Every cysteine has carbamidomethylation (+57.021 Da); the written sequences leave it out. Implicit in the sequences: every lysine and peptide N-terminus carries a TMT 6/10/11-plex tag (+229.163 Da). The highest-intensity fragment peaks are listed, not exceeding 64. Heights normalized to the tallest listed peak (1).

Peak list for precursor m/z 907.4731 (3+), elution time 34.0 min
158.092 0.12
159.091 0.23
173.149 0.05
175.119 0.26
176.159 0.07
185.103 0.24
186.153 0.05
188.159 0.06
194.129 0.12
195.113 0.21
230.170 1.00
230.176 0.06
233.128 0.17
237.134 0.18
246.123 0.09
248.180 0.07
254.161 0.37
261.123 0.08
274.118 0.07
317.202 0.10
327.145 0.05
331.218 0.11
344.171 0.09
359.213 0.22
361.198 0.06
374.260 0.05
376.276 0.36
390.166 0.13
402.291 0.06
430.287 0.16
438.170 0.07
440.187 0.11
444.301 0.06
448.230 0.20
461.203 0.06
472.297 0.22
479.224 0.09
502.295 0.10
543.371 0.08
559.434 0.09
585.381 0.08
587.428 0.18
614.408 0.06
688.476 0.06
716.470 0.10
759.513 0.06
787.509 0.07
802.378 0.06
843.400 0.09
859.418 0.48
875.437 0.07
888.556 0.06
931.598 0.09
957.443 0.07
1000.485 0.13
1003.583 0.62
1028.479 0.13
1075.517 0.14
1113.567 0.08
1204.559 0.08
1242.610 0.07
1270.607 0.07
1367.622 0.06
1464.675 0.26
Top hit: KEATDPRPYEAENAIESWR [0.99]
Modified residues: only the fixed ones
Elemental formula: C114[13C]8H188N30[15N]2O38
Monoisotopic mass: 2719.3971 Da
Share of listed intensity explained: 51%
Cleavages seen: 13 of 18
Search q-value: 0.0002
Taxon: Rattus norvegicus
Observed mass: 2719.397 Da
Order taken from the database: P6-R7, A11-E12, N13-E16
Labelled peaks:
158.092 0.12 (y1-NH3+)
159.091 0.23 (W immonium)
173.149 0.05 (?)
175.119 0.26 (y1+)
176.159 0.07 (?)
185.103 0.24 (?)
186.153 0.05 (?)
188.159 0.06 (?)
194.129 0.12 (?)
195.113 0.21 (?)
230.170 1.00 (cleaved tag)
230.176 0.06 (?)
233.128 0.17 (?)
237.134 0.18 (?)
246.123 0.09 (?)
248.180 0.07 (?)
254.161 0.37 (?)
261.123 0.08 (?)
274.118 0.07 (?)
317.202 0.10 (?)
327.145 0.05 (?)
331.218 0.11 (?)
344.171 0.09 (y2-NH3+)
359.213 0.22 (?)
361.198 0.06 (y2+)
374.260 0.05 (?)
376.276 0.36 (?)
390.166 0.13 (int PYE)
402.291 0.06 (?)
430.287 0.16 (?)
438.170 0.07 (?)
440.187 0.11 (?)
444.301 0.06 (?)
448.230 0.20 (y3+)
461.203 0.06 (int PYEA)
472.297 0.22 (?)
479.224 0.09 (?)
502.295 0.10 (b5++)
543.371 0.08 (?)
559.434 0.09 (a1+)
585.381 0.08 (?)
587.428 0.18 (b1+)
614.408 0.06 (?)
688.476 0.06 (a2+)
716.470 0.10 (b2+)
759.513 0.06 (a3+)
787.509 0.07 (b3+)
802.378 0.06 (y13-NH3++)
843.400 0.09 (?)
859.418 0.48 (y14++)
875.437 0.07 (y7+)
888.556 0.06 (b4+)
931.598 0.09 (?)
957.443 0.07 (?)
1000.485 0.13 (?)
1003.583 0.62 (b5+)
1028.479 0.13 (?)
1075.517 0.14 (y9+)
1113.567 0.08 (?)
1204.559 0.08 (y10+)
1242.610 0.07 (?)
1270.607 0.07 (?)
1367.622 0.06 (y11+)
1464.675 0.26 (y12+)

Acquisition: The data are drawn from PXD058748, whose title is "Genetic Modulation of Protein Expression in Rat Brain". The sample was sourced from Rattus norvegicus. Sample details: material: whole brain. The enzyme used for digestion was trypsin. Fragment spectra were generated by HCD and measured on Orbitrap Fusion.